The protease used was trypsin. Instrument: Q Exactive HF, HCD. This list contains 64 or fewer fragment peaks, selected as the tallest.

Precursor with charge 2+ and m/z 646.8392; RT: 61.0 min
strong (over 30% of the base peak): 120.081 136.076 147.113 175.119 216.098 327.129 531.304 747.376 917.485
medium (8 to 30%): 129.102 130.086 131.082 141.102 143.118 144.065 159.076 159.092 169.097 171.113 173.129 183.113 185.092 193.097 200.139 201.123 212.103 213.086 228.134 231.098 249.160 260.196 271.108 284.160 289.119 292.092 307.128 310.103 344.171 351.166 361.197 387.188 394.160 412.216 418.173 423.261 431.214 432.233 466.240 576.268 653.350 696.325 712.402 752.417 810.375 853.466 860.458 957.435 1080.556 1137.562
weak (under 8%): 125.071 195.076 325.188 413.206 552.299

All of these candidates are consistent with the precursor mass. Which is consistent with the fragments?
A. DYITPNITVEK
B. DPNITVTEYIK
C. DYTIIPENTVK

B, i.e. DPNITVTEYIK. Matched fragment ions of the b and y series: 1 for A, 9 for B and 1 for C.

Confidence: 99%
Marked peaks:
mz,ion
136.076,imm(Y)
327.129,b3
147.113,y1
213.086,b2
853.466,y7
185.092,a2
129.102,y1-H2O
653.350,y5
260.196,y2
130.086,y1-NH3
394.160,internal TEY
423.261,y3
431.214,internal TVTE
752.417,y6
310.103,b3-NH3
195.076,b2-H2O
325.188,internal PNI
552.299,y4